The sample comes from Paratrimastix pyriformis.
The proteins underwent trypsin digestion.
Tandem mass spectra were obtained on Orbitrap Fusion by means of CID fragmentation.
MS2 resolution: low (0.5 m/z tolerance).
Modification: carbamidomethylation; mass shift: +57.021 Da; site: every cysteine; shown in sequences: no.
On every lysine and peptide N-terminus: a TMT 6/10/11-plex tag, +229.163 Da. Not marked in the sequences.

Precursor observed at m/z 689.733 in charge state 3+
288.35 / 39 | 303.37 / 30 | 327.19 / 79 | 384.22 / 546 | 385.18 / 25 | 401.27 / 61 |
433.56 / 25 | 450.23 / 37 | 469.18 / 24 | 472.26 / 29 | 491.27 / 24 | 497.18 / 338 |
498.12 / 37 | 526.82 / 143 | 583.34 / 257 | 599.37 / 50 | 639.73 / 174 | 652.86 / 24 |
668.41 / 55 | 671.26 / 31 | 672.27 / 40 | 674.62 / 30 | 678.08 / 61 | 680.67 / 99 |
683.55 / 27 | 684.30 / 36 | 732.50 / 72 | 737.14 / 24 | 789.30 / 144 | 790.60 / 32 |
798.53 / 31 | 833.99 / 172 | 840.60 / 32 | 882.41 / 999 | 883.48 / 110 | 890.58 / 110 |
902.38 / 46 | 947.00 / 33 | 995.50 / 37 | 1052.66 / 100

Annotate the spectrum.
288.35 -> y2; 384.22 -> y3-NH3 or b6++; 401.27 -> y3; 472.26 -> y4; 526.82 -> b9++; 583.34 -> b10++; 599.37 -> b4; 639.73 -> b11++; 732.50 -> y6; 789.30 -> y7; 798.53 -> b14++; 833.99 -> b15++; 890.58 -> b16++; 902.38 -> y8; 947.00 -> b17++; 1052.66 -> b9

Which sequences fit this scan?
VAAQPAVDALLGEMALLR
Confidence: 99%

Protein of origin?
Uncharacterized protein (PAPYR_3921, A0ABQ8UKZ2), residues 593 to 610.

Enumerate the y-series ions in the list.
y2, y3, y4, y6, y7 and y8.

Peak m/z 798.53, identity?
The ion at m/z 798.53 is b14++, corresponding to the first 14 residues (VAAQPAVDALLGEM), charge 2+.